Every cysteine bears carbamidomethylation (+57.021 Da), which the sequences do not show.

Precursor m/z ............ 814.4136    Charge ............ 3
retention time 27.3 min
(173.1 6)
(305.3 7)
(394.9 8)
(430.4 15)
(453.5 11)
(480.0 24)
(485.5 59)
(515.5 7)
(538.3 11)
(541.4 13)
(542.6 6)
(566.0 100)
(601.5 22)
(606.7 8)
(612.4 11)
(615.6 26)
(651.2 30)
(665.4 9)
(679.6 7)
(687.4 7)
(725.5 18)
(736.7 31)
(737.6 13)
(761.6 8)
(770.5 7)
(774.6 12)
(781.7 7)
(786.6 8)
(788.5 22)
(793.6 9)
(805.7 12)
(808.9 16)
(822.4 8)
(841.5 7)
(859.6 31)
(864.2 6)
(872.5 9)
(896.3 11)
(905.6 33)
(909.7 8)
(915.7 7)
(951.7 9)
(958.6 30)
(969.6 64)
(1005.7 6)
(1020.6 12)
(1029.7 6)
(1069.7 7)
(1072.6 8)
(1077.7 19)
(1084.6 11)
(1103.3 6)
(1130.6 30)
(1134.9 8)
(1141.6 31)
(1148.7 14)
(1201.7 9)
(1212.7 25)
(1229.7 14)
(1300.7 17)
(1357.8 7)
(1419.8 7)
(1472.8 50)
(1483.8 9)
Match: TAVEHIHAVGDVAGDPM[Oxidation]LAHVASK
Conf.: very strong
Elemental formula: C105H169N31O34S
Monoisotopic mass: 2440.2169 Da
Precursor error: +0.9 ppm
Measured neutral mass: 2440.219 Da
Residues the ladder does not order: T1-A2, V3-H5, G10-D11, H20-V21, A22-K24
Fragment matches: 305.3 (y3), 541.4 (y5), 612.4 (y6), 725.5 (y7), 872.5 (y8), 969.6 (y9), 485.5 (y9^2), 1084.6 (y10), 1141.6 (y11), 1212.7 (y12), 1483.8 (y15), 896.3 (y18^2), 173.1 (b2), 538.3 (b5), 788.5 (b7), 394.9 (b7^2), 430.4 (b8^2), 958.6 (b9), 480.0 (b9^2), 1130.6 (b11), 566.0 (b11^2), 1229.7 (b12), 615.6 (b12^2), 1300.7 (b13), 651.2 (b13^2), 1357.8 (b14), 679.6 (b14^2), 453.5 (b14^3), 1472.8 (b15), 915.7 (b18^2), 770.5 (b7-H2O), 841.5 (b8-H2O), 736.7 (b22^3 or b15^2)

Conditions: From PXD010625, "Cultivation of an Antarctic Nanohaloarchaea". Sample details: run type: fraction series; organism: Candidatus Nanohaloarchaeum antarcticus with Halorubrum lacusprofundi (enrichment co-culture); material: cells (whole cell protein extract); extract: SDS-PAGE gel slice, in-gel trypsin digest; fraction: gel slice 52-95 kDa. Digestion enzyme: trypsin. Tandem mass spectra were obtained on Orbitrap Fusion Lumos. Fragment tolerance: 0.5 m/z.